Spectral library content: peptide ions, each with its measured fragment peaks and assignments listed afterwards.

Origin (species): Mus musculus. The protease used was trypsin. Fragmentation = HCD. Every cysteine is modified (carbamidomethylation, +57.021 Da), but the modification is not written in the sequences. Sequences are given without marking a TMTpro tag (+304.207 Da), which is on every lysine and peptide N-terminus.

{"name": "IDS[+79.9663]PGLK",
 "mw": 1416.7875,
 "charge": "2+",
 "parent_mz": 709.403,
 "masses": [179.170, 181.619, 230.171, 232.178, 233.181, 305.215, 388.289, 390.305, 418.300, 435.326, 451.321, 533.327, 558.341, 564.406, 602.349, 620.359, 621.427, 646.417, 651.409, 660.414, 669.420, 699.401, 700.325, 700.398, 700.470, 718.480, 742.391, 756.423, 769.491, 770.475, 774.434, 787.502, 805.513, 841.512, 854.400, 869.507, 885.486, 887.518, 902.529, 920.539, 930.524, 939.490, 967.485, 1015.613, 1087.647, 1090.657, 1141.666, 1144.680, 1145.682, 1146.686, 1147.685, 1158.685, 1159.683, 1161.694, 1162.694, 1164.703, 1176.695, 1177.694, 1180.705, 1181.708, 1182.713, 1257.662, 1260.675, 1262.687],
 "heights": [2, 2, 15, 3, 7, 21, 8, 17, 25, 3, 40, 37, 2, 11, 63, 13, 9, 2, 8, 100, 67, 3, 2, 4, 3, 81, 2, 7, 2, 5, 3, 15, 9, 6, 3, 9, 2, 7, 22, 4, 2, 3, 3, 5, 3, 6, 5, 3, 3, 3, 4, 17, 34, 12, 18, 26, 5, 10, 5, 5, 7, 3, 2, 2],
 "ion": ["", "", "", "", "", "whole tag", "", "a1", "b1", "", "y1", "b2", "", "y2", "b3-H3PO4", "", "y3", "", "", "p-H3PO4++", "", "b4-H3PO4", "b3", "p-H2O++", "y4-H2O", "y4", "", "b5-H3PO4", "", "", "", "y5-H3PO4", "", "", "b5", "b6-H3PO4", "y5", "", "y6-H3PO4", "", "", "a6", "b6", "", "", "", "", "", "", "", "", "", "", "", "", "", "", "", "", "", "", "", "", ""]}
Probability correct: 0.99